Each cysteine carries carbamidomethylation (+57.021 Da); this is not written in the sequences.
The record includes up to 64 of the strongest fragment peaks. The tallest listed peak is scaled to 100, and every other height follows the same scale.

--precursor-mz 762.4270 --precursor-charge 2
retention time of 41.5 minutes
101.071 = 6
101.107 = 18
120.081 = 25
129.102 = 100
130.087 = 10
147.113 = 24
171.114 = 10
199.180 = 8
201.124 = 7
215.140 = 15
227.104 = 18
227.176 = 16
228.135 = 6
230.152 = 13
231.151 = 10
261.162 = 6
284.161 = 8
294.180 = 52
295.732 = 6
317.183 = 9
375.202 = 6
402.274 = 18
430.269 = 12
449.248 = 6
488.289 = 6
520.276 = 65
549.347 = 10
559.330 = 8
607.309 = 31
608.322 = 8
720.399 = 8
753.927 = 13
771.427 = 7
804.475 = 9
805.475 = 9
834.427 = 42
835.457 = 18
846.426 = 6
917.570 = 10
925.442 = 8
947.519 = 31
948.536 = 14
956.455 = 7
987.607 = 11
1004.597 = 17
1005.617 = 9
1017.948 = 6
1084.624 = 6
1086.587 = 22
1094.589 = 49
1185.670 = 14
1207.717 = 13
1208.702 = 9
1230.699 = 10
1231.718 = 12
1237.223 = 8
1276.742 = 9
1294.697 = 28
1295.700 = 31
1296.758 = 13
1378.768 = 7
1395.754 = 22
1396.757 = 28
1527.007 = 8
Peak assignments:
- 147.113: y1 +K
- 294.180: y2 +F
- 520.276: y4 +PE
- 607.309: y5 +S
- 720.399: y6 +L
- 834.427: y7 +N
- 947.519: y8 +I
- 1094.589: y9 +F
- 1294.697: y11 +SI
- 1395.754: y12 +T
- 230.152: b2 +KT
- 317.183: b3 +S
- 430.269: b4 +I
- 804.475: b7 +FIN
- 1004.597: b9 +LS
- 129.102: y1-H2O
- 130.087: y1-NH3
- 559.330: b5-H2O
- 1084.624: b10-NH3
- 101.107: a1
- 402.274: a4
- 753.927: p-NH3²⁺
- 201.124: internal SI
- 227.104: internal PE
- 228.135: internal IN
- 261.162: internal IF
- 375.202: internal FIN
- 488.289: internal IFIN
- 120.081: imm. F
- 805.475: b7 iso1
- 1295.700: y11 iso1
- 1396.757: y12 iso1
ID: KTSIFINLSPEFK (very high)
Mods: none
Theoretical neutral mass: 1522.8395 Da
Precursor mass error: -0.1 ppm
Matched intensity: 69%
Source protein: Mucin-5AC (MUC5AC, P98088)
Position in protein: 1017-1029
Species: Homo sapiens
Stretches of unproven order: P10-E11

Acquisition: The sample material stems from Homo sapiens. Digestion enzyme: trypsin. MS/MS fragmentation: HCD.